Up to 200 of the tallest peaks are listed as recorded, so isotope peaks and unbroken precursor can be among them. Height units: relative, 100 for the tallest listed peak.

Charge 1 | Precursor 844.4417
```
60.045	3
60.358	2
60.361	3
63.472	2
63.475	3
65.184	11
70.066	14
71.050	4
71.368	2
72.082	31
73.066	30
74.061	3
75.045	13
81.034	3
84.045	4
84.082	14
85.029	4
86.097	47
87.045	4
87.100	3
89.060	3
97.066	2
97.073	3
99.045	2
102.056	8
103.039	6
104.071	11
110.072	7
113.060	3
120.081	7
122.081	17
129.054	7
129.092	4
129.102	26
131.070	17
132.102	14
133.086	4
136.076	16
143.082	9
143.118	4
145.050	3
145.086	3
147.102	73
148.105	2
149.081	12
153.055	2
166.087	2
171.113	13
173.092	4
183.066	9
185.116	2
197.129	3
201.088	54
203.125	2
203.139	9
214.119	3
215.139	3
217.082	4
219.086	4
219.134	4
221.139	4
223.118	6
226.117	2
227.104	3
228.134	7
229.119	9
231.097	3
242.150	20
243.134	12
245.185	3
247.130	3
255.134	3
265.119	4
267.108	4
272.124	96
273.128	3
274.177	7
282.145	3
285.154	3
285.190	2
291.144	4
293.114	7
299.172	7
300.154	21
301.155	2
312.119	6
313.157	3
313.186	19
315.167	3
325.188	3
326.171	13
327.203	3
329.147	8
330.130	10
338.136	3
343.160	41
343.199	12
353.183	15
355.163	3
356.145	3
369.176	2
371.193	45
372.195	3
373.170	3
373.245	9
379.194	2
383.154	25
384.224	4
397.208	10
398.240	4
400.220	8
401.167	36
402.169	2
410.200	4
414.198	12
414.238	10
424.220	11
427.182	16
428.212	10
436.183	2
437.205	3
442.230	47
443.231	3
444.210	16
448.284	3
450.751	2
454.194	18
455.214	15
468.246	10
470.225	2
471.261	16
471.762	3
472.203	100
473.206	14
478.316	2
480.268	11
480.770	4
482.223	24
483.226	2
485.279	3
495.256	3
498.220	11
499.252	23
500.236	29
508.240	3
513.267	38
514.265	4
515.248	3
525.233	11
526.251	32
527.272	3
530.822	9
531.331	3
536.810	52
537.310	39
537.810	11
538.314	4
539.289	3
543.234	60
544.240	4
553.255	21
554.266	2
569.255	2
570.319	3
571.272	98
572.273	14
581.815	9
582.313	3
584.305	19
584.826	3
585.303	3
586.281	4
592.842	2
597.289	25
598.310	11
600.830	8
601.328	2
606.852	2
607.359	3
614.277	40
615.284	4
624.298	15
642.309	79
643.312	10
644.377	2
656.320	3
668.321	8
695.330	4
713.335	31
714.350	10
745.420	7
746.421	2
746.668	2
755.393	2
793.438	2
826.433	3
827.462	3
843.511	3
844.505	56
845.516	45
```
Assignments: b5 = 472.203, b6 = 571.272, b3 = 272.124, b7 = 642.309, b2 = 201.088, imm. L/I = 86.097, internal AEAV = 371.193, b4 = 401.167, imm. V = 72.082, b4-H2O = 383.154, internal EAV = 300.154, internal AVA = 242.150, internal AVAA = 313.186, b5-H2O = 454.194, a5 = 444.210, b7-H2O = 624.298, b6 isotope = 572.273, y1 = 132.102, b5 isotope = 473.206, b7 isotope = 643.312, internal EAE = 330.130, y2 = 203.139, y4 = 373.245, imm. E = 102.056, y3 = 274.177, internal EAE-H2O = 312.119, b8-H2O = 695.330, a2 = 173.092, imm. E-H2O = 84.045, internal EAV-H2O = 282.145, b3 isotope = 273.128, internal AEAV isotope = 372.195, precursor-H2O = 826.433, a4 = 373.170, imm. L/I isotope = 87.100, y8-H2O = 755.393, b4 isotope = 402.169, internal EAV isotope = 301.155
Putative peptide: AEAEAVAAL (secure)
Precursor mass error: +0.7 ppm; Share of listed intensity explained: 36%; Cleavages seen: 7 of 8; Source protein: Zinc finger protein AEBP2 (AEBP2, Q6ZN18); Residues: 49-57; Observed mass: 843.434 Da; Order taken from the database: A1-E2

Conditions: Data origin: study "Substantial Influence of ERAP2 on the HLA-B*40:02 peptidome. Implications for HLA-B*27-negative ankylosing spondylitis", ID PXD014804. Species of origin: Homo sapiens. These peptides were analyzed without prior protease digestion. Data were collected with HCD fragmentation on Q Exactive.